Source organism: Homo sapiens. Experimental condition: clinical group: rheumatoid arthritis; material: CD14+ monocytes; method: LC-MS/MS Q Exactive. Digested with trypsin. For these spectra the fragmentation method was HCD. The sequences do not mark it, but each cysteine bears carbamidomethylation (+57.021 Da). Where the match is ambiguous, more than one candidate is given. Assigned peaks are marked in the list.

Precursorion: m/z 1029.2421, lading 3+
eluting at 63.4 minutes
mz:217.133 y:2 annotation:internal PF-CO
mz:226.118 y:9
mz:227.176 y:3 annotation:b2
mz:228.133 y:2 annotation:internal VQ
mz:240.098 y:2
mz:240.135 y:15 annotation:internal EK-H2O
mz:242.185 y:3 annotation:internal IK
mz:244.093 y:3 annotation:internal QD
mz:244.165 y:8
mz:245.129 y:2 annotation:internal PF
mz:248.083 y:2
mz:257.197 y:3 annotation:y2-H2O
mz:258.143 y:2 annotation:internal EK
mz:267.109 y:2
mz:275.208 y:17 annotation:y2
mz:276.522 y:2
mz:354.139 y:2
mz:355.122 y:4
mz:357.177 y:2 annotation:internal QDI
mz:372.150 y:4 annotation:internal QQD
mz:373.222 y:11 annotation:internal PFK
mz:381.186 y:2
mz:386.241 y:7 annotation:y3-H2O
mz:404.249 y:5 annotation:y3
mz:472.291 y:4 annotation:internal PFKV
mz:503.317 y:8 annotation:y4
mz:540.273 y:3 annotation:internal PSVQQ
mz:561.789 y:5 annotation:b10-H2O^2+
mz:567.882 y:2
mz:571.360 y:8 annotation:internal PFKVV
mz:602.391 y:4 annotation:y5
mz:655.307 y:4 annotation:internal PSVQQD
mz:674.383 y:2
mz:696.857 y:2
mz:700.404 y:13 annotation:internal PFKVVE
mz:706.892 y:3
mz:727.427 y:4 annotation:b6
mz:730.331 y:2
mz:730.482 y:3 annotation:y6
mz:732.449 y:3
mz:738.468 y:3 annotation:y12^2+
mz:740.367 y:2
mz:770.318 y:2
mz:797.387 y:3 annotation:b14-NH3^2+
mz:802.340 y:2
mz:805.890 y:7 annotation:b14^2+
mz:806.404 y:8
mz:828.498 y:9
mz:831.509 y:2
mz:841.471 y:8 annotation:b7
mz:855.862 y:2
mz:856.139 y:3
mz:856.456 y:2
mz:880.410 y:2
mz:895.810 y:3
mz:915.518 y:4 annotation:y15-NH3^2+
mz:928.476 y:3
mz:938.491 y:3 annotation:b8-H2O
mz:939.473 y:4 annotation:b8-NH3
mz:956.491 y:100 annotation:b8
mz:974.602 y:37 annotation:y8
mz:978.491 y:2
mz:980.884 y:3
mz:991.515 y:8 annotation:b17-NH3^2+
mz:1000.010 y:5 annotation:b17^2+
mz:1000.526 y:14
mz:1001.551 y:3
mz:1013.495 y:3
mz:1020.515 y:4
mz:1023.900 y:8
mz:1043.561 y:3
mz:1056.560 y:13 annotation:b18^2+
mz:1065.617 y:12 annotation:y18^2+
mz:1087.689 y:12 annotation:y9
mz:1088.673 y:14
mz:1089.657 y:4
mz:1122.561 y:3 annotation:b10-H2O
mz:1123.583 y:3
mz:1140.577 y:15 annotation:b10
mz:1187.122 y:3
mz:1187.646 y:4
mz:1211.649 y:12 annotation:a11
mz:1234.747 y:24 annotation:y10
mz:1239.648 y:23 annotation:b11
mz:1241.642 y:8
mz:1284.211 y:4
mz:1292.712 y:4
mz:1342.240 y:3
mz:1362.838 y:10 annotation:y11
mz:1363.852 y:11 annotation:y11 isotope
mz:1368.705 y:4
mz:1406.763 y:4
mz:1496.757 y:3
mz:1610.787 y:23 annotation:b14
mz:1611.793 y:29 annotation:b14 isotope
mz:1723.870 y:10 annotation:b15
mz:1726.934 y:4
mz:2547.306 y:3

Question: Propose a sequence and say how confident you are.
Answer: LIGRTWNDPSVQQDIKFLPFKVVEKK
How sure: 99%
Other contenders: none

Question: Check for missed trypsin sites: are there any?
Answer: Yes, 4: after R4, K16, K21 and K25.

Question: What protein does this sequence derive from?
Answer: Endoplasmic reticulum chaperone BiP (HSPA5, P11021), residues 98 to 123.

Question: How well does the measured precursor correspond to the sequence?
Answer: The computed m/z is 1029.2448; the error is therefore -2.6 ppm.

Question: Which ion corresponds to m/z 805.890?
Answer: Identity of m/z 805.890: b14^2+ - the first 14 residues (LIGRTWNDPSVQQD), charge 2+.